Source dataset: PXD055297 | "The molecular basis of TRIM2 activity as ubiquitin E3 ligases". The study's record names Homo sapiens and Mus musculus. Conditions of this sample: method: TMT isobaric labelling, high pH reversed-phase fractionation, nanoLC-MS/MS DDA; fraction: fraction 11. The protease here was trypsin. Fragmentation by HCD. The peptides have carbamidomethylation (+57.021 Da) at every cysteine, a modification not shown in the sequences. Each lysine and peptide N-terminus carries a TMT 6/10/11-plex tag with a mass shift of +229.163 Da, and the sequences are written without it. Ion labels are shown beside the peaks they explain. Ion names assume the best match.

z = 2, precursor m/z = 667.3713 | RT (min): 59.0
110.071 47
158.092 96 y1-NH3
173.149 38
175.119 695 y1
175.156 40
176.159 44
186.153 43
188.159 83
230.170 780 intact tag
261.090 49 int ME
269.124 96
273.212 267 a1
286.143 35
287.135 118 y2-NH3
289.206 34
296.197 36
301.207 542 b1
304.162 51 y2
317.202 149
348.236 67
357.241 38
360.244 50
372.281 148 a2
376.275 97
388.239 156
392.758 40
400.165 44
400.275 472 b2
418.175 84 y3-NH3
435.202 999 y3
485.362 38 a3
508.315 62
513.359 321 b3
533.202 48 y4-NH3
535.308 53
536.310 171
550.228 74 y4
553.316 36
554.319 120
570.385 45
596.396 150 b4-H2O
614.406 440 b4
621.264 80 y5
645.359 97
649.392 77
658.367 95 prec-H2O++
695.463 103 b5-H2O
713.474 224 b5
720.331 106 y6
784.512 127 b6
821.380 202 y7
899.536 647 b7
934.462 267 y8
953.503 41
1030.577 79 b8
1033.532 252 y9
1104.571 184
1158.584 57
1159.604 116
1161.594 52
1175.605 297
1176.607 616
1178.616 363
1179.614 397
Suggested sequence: AVLTVADMER
Probability: 99%
Alternative assignments: n/a
PTMs: only the fixed ones; Monoisotopic mass: 1332.7274 Da; Precursor error: +0.5 ppm; Share of listed intensity explained: 66%; Bond coverage: 9 of 9; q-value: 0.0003; Neutral mass: 1332.728 Da